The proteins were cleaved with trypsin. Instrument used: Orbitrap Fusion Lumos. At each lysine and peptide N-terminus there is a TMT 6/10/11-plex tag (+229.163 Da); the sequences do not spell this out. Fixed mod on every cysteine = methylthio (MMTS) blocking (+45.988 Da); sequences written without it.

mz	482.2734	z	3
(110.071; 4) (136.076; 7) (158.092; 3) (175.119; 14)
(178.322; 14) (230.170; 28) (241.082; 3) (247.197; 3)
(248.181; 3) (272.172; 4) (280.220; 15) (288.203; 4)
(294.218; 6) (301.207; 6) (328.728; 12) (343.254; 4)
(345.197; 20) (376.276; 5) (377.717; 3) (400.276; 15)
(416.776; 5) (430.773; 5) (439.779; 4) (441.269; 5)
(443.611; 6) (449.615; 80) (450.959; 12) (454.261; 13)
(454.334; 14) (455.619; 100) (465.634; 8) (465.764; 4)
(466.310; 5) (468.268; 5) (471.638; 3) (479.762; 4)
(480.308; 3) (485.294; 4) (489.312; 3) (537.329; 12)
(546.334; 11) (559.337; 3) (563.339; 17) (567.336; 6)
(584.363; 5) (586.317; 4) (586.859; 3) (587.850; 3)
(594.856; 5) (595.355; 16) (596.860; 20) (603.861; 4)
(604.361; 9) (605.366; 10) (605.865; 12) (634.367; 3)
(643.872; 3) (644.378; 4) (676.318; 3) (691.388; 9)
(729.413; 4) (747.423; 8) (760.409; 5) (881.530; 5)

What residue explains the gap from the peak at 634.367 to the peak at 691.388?
The residue mass of glycine (G) is 57.021, which matches the gap of 57.021.

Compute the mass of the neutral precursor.
1443.798 Da, where the mass equals 3 times (m/z − 1.00728).

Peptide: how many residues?
Peptide length = 8 residues.

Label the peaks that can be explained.
175.119 y1; 634.367 y5; 691.388 y6; 294.218 b1²⁺; 377.717 b2²⁺; 479.762 b4²⁺; 586.317 b6²⁺; 158.092 y1-NH3; 760.409 y7-H3PO4; 328.728 b2-H3PO4²⁺; 430.773 b4-H3PO4²⁺; 480.308 b5-H3PO4²⁺; 537.329 b6-H3PO4²⁺; 586.859 b7-H3PO4²⁺; 449.615 precursor-H3PO4³⁺; 230.170 whole tag

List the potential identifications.
- KS(ph)GFVNVR (confident, 99%)

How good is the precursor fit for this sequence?
Against the calculated m/z of 482.2741, the error is -1.5 ppm.